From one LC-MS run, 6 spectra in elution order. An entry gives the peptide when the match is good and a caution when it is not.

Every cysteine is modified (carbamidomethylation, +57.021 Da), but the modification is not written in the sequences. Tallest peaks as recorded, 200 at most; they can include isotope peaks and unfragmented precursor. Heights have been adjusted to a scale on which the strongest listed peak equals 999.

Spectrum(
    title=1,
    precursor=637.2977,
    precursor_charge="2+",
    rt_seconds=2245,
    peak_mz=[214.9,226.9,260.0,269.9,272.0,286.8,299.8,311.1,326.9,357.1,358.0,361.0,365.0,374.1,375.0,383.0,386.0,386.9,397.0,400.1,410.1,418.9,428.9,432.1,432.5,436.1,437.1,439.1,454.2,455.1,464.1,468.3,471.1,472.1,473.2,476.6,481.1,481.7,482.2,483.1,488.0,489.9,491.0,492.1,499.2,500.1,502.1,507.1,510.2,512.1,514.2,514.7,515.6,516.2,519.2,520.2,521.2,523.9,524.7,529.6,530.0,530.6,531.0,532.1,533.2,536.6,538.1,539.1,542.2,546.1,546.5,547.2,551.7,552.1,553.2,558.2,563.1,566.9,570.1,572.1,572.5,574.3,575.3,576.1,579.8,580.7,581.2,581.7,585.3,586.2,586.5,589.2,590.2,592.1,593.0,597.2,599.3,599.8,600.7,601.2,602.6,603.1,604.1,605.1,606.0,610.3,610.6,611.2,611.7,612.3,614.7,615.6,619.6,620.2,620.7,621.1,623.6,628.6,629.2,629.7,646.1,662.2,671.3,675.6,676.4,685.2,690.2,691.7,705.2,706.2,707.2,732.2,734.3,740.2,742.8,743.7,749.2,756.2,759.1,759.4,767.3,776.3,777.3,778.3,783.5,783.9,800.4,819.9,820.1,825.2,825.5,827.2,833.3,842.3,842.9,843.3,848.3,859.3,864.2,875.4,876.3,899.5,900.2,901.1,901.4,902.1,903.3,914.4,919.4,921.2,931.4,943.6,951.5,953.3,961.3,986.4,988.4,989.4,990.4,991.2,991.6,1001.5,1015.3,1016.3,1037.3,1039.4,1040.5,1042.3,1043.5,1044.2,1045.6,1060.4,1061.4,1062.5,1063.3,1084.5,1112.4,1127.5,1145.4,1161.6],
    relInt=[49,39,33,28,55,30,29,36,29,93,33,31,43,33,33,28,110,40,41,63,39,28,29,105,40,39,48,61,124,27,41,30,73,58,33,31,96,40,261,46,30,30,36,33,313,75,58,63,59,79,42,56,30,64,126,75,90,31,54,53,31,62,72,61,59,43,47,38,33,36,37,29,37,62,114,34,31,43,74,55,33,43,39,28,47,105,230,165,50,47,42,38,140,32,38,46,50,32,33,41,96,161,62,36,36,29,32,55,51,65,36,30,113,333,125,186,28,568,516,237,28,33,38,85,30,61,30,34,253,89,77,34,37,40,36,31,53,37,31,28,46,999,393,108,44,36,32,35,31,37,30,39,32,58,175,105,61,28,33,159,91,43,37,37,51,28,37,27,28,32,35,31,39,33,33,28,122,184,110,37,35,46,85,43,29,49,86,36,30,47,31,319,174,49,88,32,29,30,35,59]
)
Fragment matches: no ion series assigned
Rank 1: unknown

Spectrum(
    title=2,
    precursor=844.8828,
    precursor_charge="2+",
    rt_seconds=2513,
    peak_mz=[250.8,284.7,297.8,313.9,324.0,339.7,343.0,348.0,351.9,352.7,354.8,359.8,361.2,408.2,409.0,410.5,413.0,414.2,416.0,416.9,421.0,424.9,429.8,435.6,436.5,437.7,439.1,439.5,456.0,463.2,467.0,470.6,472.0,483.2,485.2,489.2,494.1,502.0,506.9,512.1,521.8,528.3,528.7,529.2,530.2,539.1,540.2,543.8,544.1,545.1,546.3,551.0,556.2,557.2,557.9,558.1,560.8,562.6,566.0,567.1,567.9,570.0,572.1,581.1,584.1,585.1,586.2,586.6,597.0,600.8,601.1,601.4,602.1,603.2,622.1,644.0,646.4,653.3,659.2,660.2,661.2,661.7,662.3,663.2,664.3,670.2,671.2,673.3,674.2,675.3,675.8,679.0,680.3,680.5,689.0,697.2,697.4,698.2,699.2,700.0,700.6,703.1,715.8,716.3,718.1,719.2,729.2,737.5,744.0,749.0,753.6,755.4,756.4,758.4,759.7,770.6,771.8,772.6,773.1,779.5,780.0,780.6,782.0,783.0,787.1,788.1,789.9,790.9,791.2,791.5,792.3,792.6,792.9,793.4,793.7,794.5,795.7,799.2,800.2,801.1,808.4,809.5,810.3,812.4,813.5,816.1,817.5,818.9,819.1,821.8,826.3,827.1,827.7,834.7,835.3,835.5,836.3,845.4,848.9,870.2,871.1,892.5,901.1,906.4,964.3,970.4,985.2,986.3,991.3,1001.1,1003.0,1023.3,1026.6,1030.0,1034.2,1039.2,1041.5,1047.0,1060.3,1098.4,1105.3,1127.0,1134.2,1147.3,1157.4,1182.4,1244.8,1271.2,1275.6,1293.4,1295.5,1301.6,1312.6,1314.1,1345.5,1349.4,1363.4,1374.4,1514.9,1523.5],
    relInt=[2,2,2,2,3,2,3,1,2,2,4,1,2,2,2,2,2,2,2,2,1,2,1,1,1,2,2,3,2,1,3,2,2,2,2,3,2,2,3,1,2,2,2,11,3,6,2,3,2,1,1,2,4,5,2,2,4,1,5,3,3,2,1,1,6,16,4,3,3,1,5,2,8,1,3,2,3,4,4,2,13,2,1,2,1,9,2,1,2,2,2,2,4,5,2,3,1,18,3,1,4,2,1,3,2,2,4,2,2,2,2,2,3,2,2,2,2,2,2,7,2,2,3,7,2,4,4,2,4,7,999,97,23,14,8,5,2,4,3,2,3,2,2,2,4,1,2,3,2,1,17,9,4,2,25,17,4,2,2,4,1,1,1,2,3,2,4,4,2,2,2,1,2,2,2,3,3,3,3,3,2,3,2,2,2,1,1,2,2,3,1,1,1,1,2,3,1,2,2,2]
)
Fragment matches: no ion series assigned
Rank 1: not identified

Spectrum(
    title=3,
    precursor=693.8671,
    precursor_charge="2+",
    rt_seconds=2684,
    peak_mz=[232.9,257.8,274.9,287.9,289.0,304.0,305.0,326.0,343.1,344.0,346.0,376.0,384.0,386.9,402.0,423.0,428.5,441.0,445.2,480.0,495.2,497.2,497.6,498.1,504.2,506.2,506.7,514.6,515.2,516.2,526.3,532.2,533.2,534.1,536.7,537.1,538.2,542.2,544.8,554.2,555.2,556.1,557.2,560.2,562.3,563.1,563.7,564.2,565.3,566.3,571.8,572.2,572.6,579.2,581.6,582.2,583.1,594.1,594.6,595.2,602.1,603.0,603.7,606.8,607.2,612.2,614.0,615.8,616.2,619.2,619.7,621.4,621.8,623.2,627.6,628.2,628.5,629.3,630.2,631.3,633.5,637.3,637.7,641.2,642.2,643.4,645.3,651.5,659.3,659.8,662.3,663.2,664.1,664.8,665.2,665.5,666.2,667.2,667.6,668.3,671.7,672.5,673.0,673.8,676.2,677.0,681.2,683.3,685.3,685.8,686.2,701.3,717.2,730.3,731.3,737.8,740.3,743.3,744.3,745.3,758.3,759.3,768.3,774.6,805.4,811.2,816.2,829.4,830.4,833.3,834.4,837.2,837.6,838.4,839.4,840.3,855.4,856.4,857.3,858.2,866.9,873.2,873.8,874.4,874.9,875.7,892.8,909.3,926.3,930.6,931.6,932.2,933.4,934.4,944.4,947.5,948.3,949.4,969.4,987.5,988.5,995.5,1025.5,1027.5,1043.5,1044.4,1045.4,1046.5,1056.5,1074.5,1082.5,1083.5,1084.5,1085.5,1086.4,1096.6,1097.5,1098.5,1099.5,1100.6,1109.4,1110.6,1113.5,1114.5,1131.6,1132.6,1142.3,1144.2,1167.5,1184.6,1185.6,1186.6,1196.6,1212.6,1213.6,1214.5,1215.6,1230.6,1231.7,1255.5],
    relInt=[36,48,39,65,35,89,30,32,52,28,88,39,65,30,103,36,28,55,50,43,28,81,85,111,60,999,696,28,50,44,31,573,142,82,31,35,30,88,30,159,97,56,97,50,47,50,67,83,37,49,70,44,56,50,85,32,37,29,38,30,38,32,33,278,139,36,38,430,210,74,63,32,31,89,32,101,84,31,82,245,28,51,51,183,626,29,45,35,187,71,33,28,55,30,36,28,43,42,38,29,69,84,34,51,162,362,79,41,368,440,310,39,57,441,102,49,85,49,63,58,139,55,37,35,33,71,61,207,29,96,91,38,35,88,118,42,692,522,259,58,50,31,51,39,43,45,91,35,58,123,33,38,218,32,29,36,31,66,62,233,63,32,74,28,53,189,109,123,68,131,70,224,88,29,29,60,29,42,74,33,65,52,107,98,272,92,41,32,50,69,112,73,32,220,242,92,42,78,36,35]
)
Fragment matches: 343.1 = y3 +PAR, 554.2 = y5 +PN, 701.3 = y6 +F, 758.3 = y7 +G, 855.4 = y8 +P, 506.2 = y9++ +R, 532.2 = b4, 833.3 = b7 +PGF, 1044.4 = b9 +PN, 1212.6 = b11 +PA, 838.4 = y8-NH3, 1255.5 = y11-H2O, 515.2 = b4-NH3, 504.2 = a4, 1113.5 = a10, 685.8 = p-NH3++, 533.2 = b4 13C, 759.3 = y7 13C, 1045.4 = b9 13C
Rank 1: IFDRPGFPNPAR
Conf.: 99%
Alternatives: n/a

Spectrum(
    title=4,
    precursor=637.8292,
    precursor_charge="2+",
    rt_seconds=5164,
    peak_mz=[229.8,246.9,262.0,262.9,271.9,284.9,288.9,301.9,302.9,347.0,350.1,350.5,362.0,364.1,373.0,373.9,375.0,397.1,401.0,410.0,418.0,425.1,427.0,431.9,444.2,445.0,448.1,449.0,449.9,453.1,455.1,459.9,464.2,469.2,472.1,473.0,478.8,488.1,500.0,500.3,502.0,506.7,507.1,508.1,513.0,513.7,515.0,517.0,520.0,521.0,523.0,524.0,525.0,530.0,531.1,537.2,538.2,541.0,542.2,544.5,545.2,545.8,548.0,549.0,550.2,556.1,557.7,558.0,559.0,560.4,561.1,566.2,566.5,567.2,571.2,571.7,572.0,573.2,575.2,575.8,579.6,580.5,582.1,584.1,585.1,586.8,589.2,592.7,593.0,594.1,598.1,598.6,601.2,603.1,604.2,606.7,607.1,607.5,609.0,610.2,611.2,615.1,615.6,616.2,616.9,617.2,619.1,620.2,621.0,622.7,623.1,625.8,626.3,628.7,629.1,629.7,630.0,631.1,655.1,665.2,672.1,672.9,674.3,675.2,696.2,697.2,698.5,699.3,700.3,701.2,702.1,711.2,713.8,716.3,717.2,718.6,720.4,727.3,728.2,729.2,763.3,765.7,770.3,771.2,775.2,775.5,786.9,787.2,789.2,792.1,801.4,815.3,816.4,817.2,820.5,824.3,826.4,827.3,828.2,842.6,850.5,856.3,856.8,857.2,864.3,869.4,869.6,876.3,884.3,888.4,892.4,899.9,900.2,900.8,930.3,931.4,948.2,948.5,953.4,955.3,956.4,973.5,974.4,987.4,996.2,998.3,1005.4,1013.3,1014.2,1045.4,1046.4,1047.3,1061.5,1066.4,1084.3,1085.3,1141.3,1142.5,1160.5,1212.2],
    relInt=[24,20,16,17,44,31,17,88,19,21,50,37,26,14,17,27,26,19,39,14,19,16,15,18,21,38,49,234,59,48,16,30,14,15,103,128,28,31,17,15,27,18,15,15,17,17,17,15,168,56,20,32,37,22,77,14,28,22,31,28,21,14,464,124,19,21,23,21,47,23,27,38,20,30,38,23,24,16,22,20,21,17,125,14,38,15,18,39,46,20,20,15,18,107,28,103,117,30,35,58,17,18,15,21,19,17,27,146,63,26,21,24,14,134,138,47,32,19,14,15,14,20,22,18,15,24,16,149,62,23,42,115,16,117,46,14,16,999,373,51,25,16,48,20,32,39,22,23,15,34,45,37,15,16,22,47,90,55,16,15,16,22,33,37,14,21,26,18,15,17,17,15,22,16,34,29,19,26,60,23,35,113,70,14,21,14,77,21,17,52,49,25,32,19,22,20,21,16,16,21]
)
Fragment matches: 531.1 = y4, 727.3 = y6 +PV, 826.4 = y7 +V, 973.5 = y8 +F, 301.9 = b2 +WD, 449.0 = b3 +F, 548.0 = b4 +V, 857.2 = b7 +PVL, 401.0 = y3-NH3, 956.4 = y8-NH3, 530.0 = b4-H2O, 520.0 = a4, 716.3 = a6, 628.7 = p-H2O++, 449.9 = b3 13C, 549.0 = b4 13C, 728.2 = y6 13C, 827.3 = y7 13C, 974.4 = y8 13C
Rank 1: WDFVPVLENR
Conf.: 75%
Alternatives: n/a

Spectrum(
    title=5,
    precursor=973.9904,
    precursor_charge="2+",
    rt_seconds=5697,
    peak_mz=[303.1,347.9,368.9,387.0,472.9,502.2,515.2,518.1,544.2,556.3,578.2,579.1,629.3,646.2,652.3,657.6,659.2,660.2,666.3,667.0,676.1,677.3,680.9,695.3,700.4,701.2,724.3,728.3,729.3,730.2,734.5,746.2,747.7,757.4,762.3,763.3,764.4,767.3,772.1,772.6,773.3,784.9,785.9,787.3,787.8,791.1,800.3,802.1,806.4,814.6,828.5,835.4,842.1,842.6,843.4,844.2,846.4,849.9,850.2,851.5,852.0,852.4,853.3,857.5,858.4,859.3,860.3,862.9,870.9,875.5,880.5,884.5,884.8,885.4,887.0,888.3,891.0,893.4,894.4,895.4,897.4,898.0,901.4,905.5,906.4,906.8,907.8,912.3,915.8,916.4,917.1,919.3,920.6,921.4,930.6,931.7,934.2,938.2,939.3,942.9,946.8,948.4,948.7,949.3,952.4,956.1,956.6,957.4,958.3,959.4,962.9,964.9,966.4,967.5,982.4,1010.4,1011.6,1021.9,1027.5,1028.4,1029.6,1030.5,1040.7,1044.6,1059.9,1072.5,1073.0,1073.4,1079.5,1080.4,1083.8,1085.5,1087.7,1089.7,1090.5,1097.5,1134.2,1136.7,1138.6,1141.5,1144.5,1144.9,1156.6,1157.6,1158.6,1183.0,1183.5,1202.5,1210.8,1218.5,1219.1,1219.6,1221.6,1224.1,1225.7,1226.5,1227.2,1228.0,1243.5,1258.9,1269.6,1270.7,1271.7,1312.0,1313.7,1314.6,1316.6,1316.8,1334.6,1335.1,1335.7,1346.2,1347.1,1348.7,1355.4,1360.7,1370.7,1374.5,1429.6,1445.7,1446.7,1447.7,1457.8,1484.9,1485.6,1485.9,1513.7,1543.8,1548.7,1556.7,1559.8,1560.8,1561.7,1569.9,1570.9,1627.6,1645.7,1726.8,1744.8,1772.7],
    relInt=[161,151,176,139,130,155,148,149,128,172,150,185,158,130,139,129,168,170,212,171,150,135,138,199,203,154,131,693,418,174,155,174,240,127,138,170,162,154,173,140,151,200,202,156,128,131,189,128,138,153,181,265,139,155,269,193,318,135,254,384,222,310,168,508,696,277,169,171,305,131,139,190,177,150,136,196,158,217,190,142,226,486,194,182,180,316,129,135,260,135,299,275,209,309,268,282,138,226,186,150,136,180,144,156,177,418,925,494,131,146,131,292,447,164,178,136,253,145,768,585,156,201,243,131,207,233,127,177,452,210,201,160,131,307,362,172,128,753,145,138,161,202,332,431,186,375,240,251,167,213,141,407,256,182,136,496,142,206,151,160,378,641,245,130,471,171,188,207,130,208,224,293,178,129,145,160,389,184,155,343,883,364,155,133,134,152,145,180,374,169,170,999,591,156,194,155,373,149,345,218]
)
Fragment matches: no ion series assigned
Rank 1: no peptide assigned

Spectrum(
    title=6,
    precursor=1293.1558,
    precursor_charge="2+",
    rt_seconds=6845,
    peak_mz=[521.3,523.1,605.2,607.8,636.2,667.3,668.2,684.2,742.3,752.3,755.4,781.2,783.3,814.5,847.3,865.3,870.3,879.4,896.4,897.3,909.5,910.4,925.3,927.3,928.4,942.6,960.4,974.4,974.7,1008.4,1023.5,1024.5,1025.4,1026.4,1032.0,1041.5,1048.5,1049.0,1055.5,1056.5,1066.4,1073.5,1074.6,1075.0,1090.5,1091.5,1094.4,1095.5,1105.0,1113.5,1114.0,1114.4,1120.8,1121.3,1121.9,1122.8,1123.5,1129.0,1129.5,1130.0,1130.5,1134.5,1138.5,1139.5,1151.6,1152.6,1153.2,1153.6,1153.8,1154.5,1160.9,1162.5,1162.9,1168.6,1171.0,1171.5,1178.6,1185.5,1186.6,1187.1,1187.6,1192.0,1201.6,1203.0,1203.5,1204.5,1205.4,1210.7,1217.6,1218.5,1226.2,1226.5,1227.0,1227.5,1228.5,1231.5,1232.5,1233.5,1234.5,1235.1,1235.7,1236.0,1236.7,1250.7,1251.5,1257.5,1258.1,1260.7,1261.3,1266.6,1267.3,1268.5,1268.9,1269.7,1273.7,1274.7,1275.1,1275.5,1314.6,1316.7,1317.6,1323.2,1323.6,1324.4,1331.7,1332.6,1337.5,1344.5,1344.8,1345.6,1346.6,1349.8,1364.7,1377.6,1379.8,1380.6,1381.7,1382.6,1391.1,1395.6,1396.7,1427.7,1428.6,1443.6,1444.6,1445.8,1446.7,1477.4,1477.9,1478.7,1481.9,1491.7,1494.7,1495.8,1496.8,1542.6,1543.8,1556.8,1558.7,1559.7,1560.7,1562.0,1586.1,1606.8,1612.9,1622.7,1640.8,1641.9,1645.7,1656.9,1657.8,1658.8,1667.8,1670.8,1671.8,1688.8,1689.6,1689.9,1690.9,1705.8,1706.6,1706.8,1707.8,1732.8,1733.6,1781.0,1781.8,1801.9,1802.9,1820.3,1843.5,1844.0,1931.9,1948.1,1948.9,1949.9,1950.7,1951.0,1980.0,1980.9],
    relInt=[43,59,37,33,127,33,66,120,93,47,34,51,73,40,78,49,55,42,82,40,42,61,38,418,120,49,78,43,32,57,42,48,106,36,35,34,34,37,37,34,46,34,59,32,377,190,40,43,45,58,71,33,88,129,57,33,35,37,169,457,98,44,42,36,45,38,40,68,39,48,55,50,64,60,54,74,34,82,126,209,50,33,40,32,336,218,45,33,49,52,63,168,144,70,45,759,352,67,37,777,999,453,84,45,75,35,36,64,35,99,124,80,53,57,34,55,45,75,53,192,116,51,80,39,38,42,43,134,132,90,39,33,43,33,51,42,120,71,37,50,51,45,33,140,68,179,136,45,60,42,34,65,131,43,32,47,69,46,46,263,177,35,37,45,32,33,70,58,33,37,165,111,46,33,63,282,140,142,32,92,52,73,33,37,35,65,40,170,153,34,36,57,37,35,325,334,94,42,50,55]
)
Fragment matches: no ion series assigned
Rank 1: unknown

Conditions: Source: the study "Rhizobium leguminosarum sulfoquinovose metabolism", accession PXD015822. The biological material was derived from Rhizobium cf. leguminosarum. Experimental condition: material: whole cell lysate; treatment: sulfoquinovose. Cleaved with trypsin. Fragmentation by CID; spectra measured on LTQ Orbitrap Elite. Fragments were measured at unit resolution, so match them within 0.5 m/z.